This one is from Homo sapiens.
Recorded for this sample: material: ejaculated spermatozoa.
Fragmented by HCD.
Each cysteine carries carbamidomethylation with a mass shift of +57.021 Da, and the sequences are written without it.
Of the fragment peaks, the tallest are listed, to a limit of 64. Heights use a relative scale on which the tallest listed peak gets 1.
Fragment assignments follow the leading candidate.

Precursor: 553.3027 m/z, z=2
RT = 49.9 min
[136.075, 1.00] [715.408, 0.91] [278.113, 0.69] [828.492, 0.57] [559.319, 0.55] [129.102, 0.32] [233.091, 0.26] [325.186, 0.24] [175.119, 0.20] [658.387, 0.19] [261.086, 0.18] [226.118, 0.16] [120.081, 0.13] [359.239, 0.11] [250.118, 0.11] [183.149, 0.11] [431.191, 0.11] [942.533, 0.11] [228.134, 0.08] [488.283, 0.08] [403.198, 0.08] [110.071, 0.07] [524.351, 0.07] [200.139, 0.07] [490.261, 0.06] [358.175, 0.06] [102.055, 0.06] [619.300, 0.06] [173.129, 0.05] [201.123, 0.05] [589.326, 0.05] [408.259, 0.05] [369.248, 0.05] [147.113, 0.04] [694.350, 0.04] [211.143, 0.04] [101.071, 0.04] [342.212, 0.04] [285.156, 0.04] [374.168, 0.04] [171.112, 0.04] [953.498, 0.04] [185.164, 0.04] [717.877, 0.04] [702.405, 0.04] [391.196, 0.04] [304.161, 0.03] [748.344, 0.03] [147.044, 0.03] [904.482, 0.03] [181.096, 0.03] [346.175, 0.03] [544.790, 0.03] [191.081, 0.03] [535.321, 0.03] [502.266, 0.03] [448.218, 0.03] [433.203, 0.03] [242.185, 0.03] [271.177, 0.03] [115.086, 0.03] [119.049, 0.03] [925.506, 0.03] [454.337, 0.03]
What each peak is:
mz,ion
136.075,immonium Y
715.408,y7
278.113,b2
828.492,y8
559.319,y5
175.119,y1
658.387,y6
261.086,b2-NH3
359.239,y3
250.118,a2
431.191,b4-NH3
942.533,y9
228.134,internal NL
488.283,y4
200.139,internal NL-CO
102.055,immonium E
342.212,y3-NH3
285.156,internal NLG
374.168,b3-NH3
171.112,internal LG
391.196,b3
544.790,p-NH3++
448.218,b4
271.177,y2-NH3
925.506,y9-NH3
ID: YNLGVAEAIR, probability 99%
Error: -1.7 ppm; Matched intensity: 67%; Source protein: Coiled-coil domain-containing protein 81 (CCDC81, Q6ZN84); Measured neutral mass: 1104.591 Da; Residues the ladder does not order: A8-I9